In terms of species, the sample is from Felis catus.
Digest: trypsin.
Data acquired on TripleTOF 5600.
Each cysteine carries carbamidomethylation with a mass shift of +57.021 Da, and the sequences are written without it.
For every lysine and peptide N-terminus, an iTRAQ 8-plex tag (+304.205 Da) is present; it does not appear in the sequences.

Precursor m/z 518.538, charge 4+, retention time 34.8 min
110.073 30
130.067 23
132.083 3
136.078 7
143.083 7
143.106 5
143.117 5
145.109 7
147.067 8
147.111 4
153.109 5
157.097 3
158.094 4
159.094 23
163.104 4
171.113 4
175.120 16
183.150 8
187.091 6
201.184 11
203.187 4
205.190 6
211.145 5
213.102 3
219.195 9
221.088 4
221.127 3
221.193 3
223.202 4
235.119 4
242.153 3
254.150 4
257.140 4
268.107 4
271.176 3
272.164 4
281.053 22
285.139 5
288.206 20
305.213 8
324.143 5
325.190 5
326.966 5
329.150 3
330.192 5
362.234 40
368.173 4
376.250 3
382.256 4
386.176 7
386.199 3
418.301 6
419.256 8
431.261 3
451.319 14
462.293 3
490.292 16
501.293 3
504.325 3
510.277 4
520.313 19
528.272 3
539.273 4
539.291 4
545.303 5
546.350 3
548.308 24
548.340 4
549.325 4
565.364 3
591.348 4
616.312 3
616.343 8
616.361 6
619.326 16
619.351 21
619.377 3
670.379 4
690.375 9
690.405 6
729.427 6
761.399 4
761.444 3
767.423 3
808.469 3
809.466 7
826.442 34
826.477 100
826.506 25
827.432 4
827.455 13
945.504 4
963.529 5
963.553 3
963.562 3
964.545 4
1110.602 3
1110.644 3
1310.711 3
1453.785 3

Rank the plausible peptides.
GWAAAVTFHPLAGAELR - 99%

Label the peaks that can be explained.
175.120 y1; 288.206 y2; 545.303 y5; 616.343 y6; 729.427 y7; 826.477 y8; 963.529 y9; 1110.602 y10; 1310.711 y12; 362.234 b1; 548.308 b2; 619.351 b3; 690.375 b4; 158.094 y1-17; 271.176 y2-17; 528.272 y5-17; 808.469 y8-18; 809.466 y8-17; 520.313 a2; 591.348 a3; 143.083 int. AA; 143.117 int. AV-28; 171.113 int. AV; 183.150 int. PL-28; 211.145 int. PL; 235.119 int. HP; 110.073 immonium H; 159.094 immonium W; 305.213 intact tag